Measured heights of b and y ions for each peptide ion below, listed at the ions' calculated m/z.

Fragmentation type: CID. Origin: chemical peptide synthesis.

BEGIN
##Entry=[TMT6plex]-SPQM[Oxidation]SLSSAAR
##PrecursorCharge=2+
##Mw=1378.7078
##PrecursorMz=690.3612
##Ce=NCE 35
[246.156] 3 "y2"
[317.202] 97 "b1"
[404.225] 11 "y4"
[414.255] 1 "b2"
[491.257] 15 "y5"
[532.264] 25 "y10++"
[542.314] 19 "b3"
[604.341] 10 "y6"
[776.381] 9 "b5"
[838.409] 11 "y8"
[889.465] 15 "b6"
[966.467] 4 "y9"
[976.497] 11 "b7"
[1063.529] 100 "b8"
[1134.566] 9 "b9"
[1205.603] 18 "b10"
END

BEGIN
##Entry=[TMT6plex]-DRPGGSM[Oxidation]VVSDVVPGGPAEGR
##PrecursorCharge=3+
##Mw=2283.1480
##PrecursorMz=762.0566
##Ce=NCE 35
[370.688] 4 "y8++"
[523.269] 1 "b8++"
[572.803] 3 "b9++"
[586.294] 1 "y6"
[616.319] 1 "b10++"
[643.316] 3 "y7"
[673.832] 24 "b11++"
[723.366] 10 "b12++"
[740.369] 100 "y8"
[743.372] 1 "y15++"
[772.901] 4 "b13++"
[839.437] 3 "y9"
[938.505] 5 "y10"
[1027.015] 2 "b19++"
[1140.564] 2 "y12"
END

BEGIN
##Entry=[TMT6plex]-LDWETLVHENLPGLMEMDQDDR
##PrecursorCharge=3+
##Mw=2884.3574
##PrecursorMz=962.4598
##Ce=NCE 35
[290.146] 2 "y2"
[343.254] 4 "b1"
[405.173] 1 "y3"
[458.281] 12 "b2"
[520.195] 1 "y8++"
[533.231] 9 "y4"
[576.737] 4 "y9++"
[605.247] 3 "y10++"
[612.335] 20 "b8++"
[644.361] 4 "b3"
[648.258] 5 "y5"
[653.774] 5 "y11++"
[676.856] 24 "b9++"
[710.316] 4 "y12++"
[733.878] 96 "b10++"
[767.337] 8 "y13++"
[773.403] 11 "b4"
[779.299] 10 "y6"
[790.420] 81 "b11++"
[831.859] 14 "y14++"
[838.946] 8 "b12++"
[867.457] 11 "b13++"
[874.451] 16 "b5"
[900.388] 21 "y15++"
[908.341] 15 "y7"
[923.999] 10 "b14++"
[949.922] 6 "y16++"
[987.535] 20 "b6"
[989.519] 8 "b15++"
[1006.464] 3 "y17++"
[1039.382] 14 "y8"
[1054.040] 5 "b16++"
[1056.988] 10 "y18++"
[1086.603] 42 "b7"
[1119.560] 4 "b17++"
[1121.509] 3 "y19++"
[1152.466] 8 "y9"
[1177.074] 10 "b18++"
[1209.487] 10 "y10"
[1214.549] 11 "y20++"
[1223.662] 6 "b8"
[1241.103] 5 "b19++"
[1272.062] 4 "y21++"
[1298.617] 10 "b20++"
[1306.540] 100 "y11"
[1352.705] 4 "b9"
[1356.130] 8 "b21++"
[1419.624] 7 "y12"
[1466.748] 3 "b10"
[1533.667] 7 "y13"
[1579.832] 7 "b11"
[1662.710] 4 "y14"
[1799.769] 2 "y15"
END

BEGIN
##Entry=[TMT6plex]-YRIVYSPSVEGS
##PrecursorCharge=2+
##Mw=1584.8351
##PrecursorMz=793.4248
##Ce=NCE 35
[506.295] 4 "b6++"
[549.335] 3 "b2"
[554.821] 4 "b7++"
[575.267] 8 "y6"
[598.337] 27 "b8++"
[647.871] 31 "b9++"
[662.299] 10 "y7"
[712.393] 100 "b10++"
[740.904] 66 "b11++"
[761.487] 29 "b4"
[825.362] 1 "y8"
[924.431] 12 "y9"
[1011.582] 12 "b6"
[1193.616] 1 "y11"
[1195.667] 7 "b8"
[1294.736] 7 "b9"
END

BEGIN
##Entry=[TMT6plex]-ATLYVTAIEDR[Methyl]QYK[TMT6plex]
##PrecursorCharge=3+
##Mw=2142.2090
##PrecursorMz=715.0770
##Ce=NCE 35
[301.207] 13 "b1"
[376.276] 23 "y1"
[402.255] 11 "b2"
[419.261] 100 "y4++"
[476.774] 51 "y5++"
[515.339] 20 "b3"
[539.339] 38 "y2"
[541.296] 6 "y6++"
[597.838] 5 "y7++"
[633.356] 10 "y8++"
[667.398] 34 "y3"
[678.402] 40 "b4"
[683.880] 50 "y9++"
[733.414] 10 "y10++"
[738.917] 13 "b11++"
[777.471] 25 "b5"
[802.946] 6 "b12++"
[814.946] 44 "y11++"
[837.514] 10 "y4"
[871.488] 28 "y12++"
[878.518] 16 "b6"
[884.478] 12 "b13++"
[922.012] 51 "y13++"
[949.556] 26 "b7"
[952.541] 5 "y5"
[1062.640] 15 "b8"
[1081.584] 3 "y6"
[1191.682] 24 "b9"
[1194.668] 3 "y7"
[1265.705] 2 "y8"
[1306.709] 33 "b10"
[1366.753] 4 "y9"
[1465.821] 1 "y10"
[1476.826] 1 "b11"
END

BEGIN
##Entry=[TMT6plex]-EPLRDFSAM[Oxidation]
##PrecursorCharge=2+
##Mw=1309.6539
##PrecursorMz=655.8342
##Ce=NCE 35
[237.090] 4 "y2"
[324.122] 2 "y3"
[359.213] 74 "b1"
[363.229] 12 "b4++"
[371.663] 17 "y6++"
[420.742] 100 "b5++"
[456.266] 2 "b2"
[471.191] 13 "y4"
[476.731] 1 "y8++"
[494.277] 12 "b6++"
[537.793] 20 "b7++"
[569.350] 8 "b3"
[573.311] 48 "b8++"
[586.218] 3 "y5"
[725.451] 4 "b4"
[742.319] 3 "y6"
[840.478] 24 "b5"
[855.403] 2 "y7"
[952.456] 83 "y8"
[987.546] 3 "b6"
[1074.578] 3 "b7"
[1145.615] 9 "b8"
END

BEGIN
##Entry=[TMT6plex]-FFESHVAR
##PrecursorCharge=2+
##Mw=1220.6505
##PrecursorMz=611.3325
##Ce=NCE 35
[175.119] 10 "y1"
[246.156] 6 "y2"
[345.224] 5 "y3"
[349.683] 17 "y6++"
[377.239] 34 "b1"
[439.224] 93 "b5++"
[482.283] 14 "y4"
[488.758] 39 "b6++"
[524.307] 60 "b2"
[569.315] 100 "y5"
[653.350] 97 "b3"
[698.358] 17 "y6"
[740.382] 42 "b4"
[845.426] 73 "y7"
[877.441] 35 "b5"
[976.509] 37 "b6"
[1047.546] 64 "b7"
END

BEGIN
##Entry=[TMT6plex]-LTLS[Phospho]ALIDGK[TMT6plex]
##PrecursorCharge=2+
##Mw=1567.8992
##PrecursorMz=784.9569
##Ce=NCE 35
[343.254] 21 "b1"
[376.276] 17 "y1"
[423.268] 3 "y6++"
[433.297] 100 "y2"
[444.302] 10 "b2"
[506.768] 14 "y7++"
[548.324] 20 "y3"
[557.386] 19 "b3"
[563.310] 4 "y8++"
[613.833] 6 "y9++"
[661.408] 18 "y4"
[724.384] 7 "b4"
[774.492] 9 "y5"
[845.529] 27 "y6"
[908.506] 10 "b6"
[1012.528] 10 "y7"
[1021.590] 11 "b7"
[1125.612] 2 "y8"
[1136.617] 49 "b8"
[1193.638] 6 "b9"
[1226.660] 5 "y9"
END

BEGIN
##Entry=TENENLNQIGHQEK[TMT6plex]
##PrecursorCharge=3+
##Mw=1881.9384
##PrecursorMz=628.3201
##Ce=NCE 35
[231.098] 8 "b2"
[345.140] 2 "b3"
[376.276] 8 "y1"
[385.722] 9 "y4++"
[414.232] 32 "y5++"
[470.774] 21 "y6++"
[474.183] 6 "b4"
[505.318] 4 "y2"
[534.804] 9 "y7++"
[588.226] 4 "b5"
[591.825] 34 "y8++"
[633.377] 3 "y3"
[648.367] 23 "y9++"
[689.821] 3 "b12++"
[701.310] 6 "b6"
[705.389] 29 "y10++"
[754.342] 3 "b13++"
[770.436] 20 "y4"
[815.353] 2 "b7"
[827.457] 100 "y5"
[943.412] 2 "b8"
[1056.496] 3 "b9"
END

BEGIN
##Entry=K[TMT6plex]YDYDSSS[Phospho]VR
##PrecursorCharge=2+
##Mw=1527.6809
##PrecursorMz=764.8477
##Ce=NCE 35
[274.187] 27 "y2"
[308.129] 1 "y5++"
[365.642] 2 "y6++"
[441.186] 3 "y3"
[447.174] 3 "y7++"
[457.727] 3 "b5++"
[501.243] 7 "b6++"
[504.687] 2 "y8++"
[521.328] 17 "b2"
[528.218] 2 "y4"
[544.759] 1 "b7++"
[586.219] 3 "y9++"
[615.250] 41 "y5"
[636.355] 88 "b3"
[677.792] 8 "b9++"
[730.277] 11 "y6"
[799.419] 6 "b4"
[893.340] 27 "y7"
[914.446] 100 "b5"
[1001.478] 6 "b6"
[1008.367] 7 "y8"
[1088.510] 3 "b7"
[1171.430] 2 "y9"
[1255.508] 4 "b8"
[1354.577] 7 "b9"
END

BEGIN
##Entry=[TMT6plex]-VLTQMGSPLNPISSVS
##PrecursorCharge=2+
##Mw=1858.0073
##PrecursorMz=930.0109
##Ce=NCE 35
[329.239] 5 "b1"
[379.182] 2 "y4"
[442.323] 9 "b2"
[543.370] 7 "b3"
[589.319] 19 "y6"
[671.429] 14 "b4"
[703.362] 21 "y7"
[802.469] 26 "b5"
[859.491] 47 "b6"
[913.499] 67 "y9"
[946.523] 100 "b7"
[1000.531] 7 "y10"
[1057.552] 14 "y11"
[1156.660] 40 "b9"
[1188.593] 9 "y12"
[1270.703] 74 "b10"
[1316.651] 2 "y13"
[1417.699] 7 "y14"
[1480.839] 7 "b12"
[1530.783] 2 "y15"
END